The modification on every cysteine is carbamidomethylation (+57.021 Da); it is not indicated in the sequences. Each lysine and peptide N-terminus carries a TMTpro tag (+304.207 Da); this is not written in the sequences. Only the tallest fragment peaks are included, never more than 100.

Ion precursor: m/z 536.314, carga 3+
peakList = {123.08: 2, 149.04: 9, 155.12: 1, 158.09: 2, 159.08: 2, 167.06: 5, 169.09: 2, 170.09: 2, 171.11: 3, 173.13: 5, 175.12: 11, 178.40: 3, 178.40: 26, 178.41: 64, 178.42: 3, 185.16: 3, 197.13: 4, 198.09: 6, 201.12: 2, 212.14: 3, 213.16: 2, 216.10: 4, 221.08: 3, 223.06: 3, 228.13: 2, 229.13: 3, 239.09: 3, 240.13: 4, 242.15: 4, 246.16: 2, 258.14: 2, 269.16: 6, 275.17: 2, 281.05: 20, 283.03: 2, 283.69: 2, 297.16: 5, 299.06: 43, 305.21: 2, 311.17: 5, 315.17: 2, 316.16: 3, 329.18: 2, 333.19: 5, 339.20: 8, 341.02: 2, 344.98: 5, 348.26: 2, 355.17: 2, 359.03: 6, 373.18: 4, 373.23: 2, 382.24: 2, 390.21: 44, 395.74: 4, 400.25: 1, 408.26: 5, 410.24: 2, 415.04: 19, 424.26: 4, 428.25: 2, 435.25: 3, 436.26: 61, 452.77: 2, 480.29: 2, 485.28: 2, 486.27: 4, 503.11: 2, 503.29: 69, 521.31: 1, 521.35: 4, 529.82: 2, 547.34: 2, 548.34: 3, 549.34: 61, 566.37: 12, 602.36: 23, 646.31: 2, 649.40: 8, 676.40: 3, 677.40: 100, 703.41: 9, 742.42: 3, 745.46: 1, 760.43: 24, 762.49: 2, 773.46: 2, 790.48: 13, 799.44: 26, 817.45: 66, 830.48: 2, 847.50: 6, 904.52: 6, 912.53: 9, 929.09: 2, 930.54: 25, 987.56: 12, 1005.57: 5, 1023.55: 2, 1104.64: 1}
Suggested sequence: MLQLGGTVIGSAR
Confidence: 0.99
Lower-ranked matches: none
Calculated mass: 1605.9197 Da | Cleavages seen: 12 of 12 | From protein: ATP-dependent 6-phosphofructokinase, muscle type (PFKM, P08237) | Residues: 76-88 | Taxon: Homo sapiens | Order not fixed by the main ion series: none
Fragment annotation: 175.12 y1, 246.16 y2, 333.19 y3, 390.21 y4, 503.29 y5, 602.36 y6, 703.41 y7, 760.43 y8, 817.45 y9, 930.54 y10, 436.26 b1, 549.34 b2, 677.40 b3, 790.48 b4, 847.50 b5, 904.52 b6, 1005.57 b7, 1104.64 b8, 158.09 y1-NH3, 229.13 y2-NH3, 316.16 y3-NH3, 373.18 y4-NH3, 485.28 y5-H2O, 486.27 y5-NH3, 742.42 y8-H2O, 799.44 y9-H2O, 912.53 y10-H2O, 773.46 b4-NH3, 830.48 b5-NH3, 987.56 b7-H2O, 408.26 a1, 521.35 a2, 649.40 a3, 762.49 a4, 159.08 int. GT, 171.11 int. LG, 173.13 int. TV-CO, 185.16 int. VI-CO, 198.09 int. GGT-H2O, 201.12 int. TV, 213.16 int. VI, 216.10 int. GGT, 228.13 int. LGG, 240.13 int. GTV-H2O, 242.15 int. LQ, 258.14 int. GTV, 315.17 int. GGTV, 329.18 int. LGGT, 305.21 intact tag

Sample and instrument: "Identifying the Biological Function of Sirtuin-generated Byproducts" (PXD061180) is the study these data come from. Biological source: Homo sapiens. Sample details: strain: HCT116; material: cell lysate; extract: soluble fraction after 48-58 °C heat gradient; multiplexed treatments: water control, O-acetyl-ADP-ribose, ADP-ribose, nicotinamide, NAD, AMP (1 mM each). Proteins were subjected to digestion with trypsin. Setup: Orbitrap Fusion Lumos, HCD.